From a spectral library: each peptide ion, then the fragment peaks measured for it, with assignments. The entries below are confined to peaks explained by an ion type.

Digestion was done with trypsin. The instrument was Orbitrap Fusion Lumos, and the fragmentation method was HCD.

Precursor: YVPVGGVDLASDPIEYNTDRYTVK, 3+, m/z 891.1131
129.103 [6] "y_1-H2O"
136.076 [26] "Imm-Y"
147.113 [7] "y_1"
235.145 [46] "a_2"
254.151 [8] "internal PVG"
263.140 [14] "b_2"
311.173 [9] "internal PVGG"
333.702 [3] "y_5²⁺"
360.193 [3] "b_3"
410.241 [14] "internal PVGGV"
525.269 [10] "internal PVGGVD"
666.396 [4] "y_5"
749.883 [19] "y_12²⁺"
803.739 [100] "y_22³⁺"
850.913 [7] "y_14²⁺"
886.431 [13] "y_15²⁺"
942.973 [11] "y_16²⁺"
1000.487 [26] "y_17²⁺"
1050.020 [6] "y_18²⁺"
1078.532 [9] "y_19²⁺"
1107.043 [65] "y_20²⁺"
1156.577 [12] "y_21²⁺"
1159.577 [5] "y_9"
1205.103 [30] "y_22²⁺"
1498.756 [7] "y_12"
P(correct): 99%

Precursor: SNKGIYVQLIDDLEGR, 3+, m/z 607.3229
136.076 [18] "Imm-Y"
175.119 [4] "y_1"
199.181 [8] "internal LI-CO"
201.124 [5] "internal ID-CO"
202.083 [3] "b_2"
227.176 [4] "internal LI"
228.135 [7] "internal VQ"
229.119 [5] "internal ID"
232.141 [15] "y_2"
235.145 [5] "internal YV-CO"
242.151 [3] "internal QL"
263.140 [4] "internal YV"
334.178 [3] "internal GIY"
344.147 [4] "internal IDD"
361.184 [10] "y_3"
381.712 [5] "b_7²⁺"
387.200 [3] "b_4"
391.199 [4] "internal YVQ"
409.208 [3] "y_7²⁺"
437.230 [3] "b_8-NH3²⁺"
445.742 [10] "b_8²⁺"
474.269 [18] "y_4"
500.284 [11] "b_5"
502.285 [5] "b_9²⁺"
520.774 [6] "y_9-H2O²⁺"
589.296 [27] "y_5"
646.322 [3] "b_6-NH3"
663.348 [27] "b_6"
704.323 [100] "y_6"
734.420 [4] "a_7"
745.392 [3] "b_7-NH3"
762.416 [19] "b_7"
817.407 [62] "y_7"
872.465 [3] "b_8-H2O"
873.453 [5] "b_8-NH3"
890.475 [27] "b_8"
930.491 [36] "y_8"
986.535 [4] "b_9-NH3"
1003.559 [15] "b_9"
1041.525 [6] "y_9-NH3"
1058.549 [6] "y_9"
P(correct): 99%

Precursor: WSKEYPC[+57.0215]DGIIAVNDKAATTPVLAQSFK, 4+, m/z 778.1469
120.081 [19] "Imm-F"
129.103 [23] "y_1-H2O"
136.076 [29] "Imm-Y"
143.118 [11] "internal GI-CO"
147.113 [17] "y_1"
157.134 [21] "internal IA-CO"
159.092 [32] "Imm-W"
169.134 [25] "internal PV-CO"
171.113 [12] "internal GI"
173.093 [9] "internal AT"
185.129 [24] "internal IA"
197.129 [20] "internal PV"
310.214 [10] "internal PVL"
381.215 [10] "y_3"
445.263 [67] "y_8²⁺"
509.274 [10] "y_4"
543.225 [11] "internal PC[+57.0215]DGI"
562.231 [20] "b_9²⁺"
580.311 [27] "y_5"
618.774 [18] "b_10²⁺"
656.310 [9] "internal PC[+57.0215]DGII"
675.317 [10] "b_11²⁺"
693.395 [48] "y_6"
694.322 [34] "b_5"
792.464 [16] "y_7"
795.931 [13] "y_15²⁺"
845.465 [20] "y_16²⁺"
872.465 [34] "y_17-NH3²⁺"
880.983 [51] "y_17²⁺"
889.517 [100] "y_8"
937.525 [61] "y_18²⁺"
990.564 [14] "y_9"
1052.009 [11] "b_19-NH3²⁺"
1060.513 [9] "b_19²⁺"
1091.612 [11] "y_10"
1123.454 [27] "b_9"
1162.648 [10] "y_11"
1233.687 [14] "y_12"
1236.539 [28] "b_10"
P(correct): 99%